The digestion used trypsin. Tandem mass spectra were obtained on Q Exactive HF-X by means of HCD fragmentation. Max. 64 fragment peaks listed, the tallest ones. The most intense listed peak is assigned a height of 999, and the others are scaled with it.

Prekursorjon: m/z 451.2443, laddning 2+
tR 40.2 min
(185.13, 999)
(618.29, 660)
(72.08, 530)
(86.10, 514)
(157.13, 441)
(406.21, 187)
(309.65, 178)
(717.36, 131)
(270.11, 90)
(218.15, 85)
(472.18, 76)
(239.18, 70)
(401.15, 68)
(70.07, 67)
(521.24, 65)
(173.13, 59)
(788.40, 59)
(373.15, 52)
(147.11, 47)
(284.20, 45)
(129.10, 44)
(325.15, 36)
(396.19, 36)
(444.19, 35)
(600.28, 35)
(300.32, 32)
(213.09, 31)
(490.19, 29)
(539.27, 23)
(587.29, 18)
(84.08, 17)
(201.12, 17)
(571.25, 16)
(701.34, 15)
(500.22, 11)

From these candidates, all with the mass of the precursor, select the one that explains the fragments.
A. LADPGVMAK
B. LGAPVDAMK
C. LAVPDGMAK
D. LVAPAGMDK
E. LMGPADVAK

C fits best. Match counts for b and y ions: 5 for A, 2 for B, 10 for C, 6 for D and 3 for E.

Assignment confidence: 99%
Ion assignments:
- imm P, 70.07
- imm V, 72.08
- imm K-17, 84.08
- imm L/I, 86.10
- y1-18, 129.10
- y1, 147.11
- a2, 157.13
- b2, 185.13
- y2-17, 201.12
- int(PD), 213.09
- y2, 218.15
- int(PDG), 270.11
- b3, 284.20
- y6^2, 309.65
- int(PDGM), 401.15
- y4, 406.21
- int(PDGMA), 472.18
- y5, 521.24
- y6-18, 600.28
- y6, 618.29
- y7, 717.36
- y8, 788.40